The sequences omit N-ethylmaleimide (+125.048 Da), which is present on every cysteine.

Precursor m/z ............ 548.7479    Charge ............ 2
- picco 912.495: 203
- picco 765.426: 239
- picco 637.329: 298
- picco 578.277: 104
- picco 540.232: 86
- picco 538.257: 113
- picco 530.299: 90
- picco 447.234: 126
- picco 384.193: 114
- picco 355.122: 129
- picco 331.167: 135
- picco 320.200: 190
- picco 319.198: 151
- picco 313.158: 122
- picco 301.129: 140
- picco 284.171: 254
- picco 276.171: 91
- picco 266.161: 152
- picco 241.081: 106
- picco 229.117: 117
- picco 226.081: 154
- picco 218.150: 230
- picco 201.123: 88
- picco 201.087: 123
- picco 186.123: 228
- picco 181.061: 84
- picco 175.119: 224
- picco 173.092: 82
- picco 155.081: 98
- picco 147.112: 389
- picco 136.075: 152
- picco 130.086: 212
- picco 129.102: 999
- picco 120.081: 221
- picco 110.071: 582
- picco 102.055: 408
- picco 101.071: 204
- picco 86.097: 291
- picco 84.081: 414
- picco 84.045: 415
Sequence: QNEFMYHK (confident, 99%)
Bond coverage: 4 of 7
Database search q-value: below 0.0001
Neutral mass: 1095.481 Da
Order taken from the database: Q1-F4
Annotated peaks:
129.102	y_1-H2O+
110.071	imm. H
84.045	imm. E-H2O
84.081	imm. K-NH3
102.055	imm. E
147.112	y_1+
284.171	y_2+
120.081	imm. F
130.086	y_1-NH3+
101.071	a_1+
226.081	b_2-NH3+
266.161	y_2-H2O+
136.075	imm. Y
355.122	b_3-NH3+
447.234	y_3+
578.277	y_4+
540.232	precursor-NH3++

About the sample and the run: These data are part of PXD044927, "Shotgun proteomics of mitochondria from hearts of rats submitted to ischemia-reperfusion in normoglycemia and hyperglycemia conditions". Organism(s): Rattus norvegicus. Conditions of this sample: material: cardiac mitochondria; treatment: ex vivo ischemia-reperfusion; medium: hyperglycemic Krebs-Henseleit buffer. Peptides were generated by digestion with trypsin. Spectra were acquired on Q Exactive HF.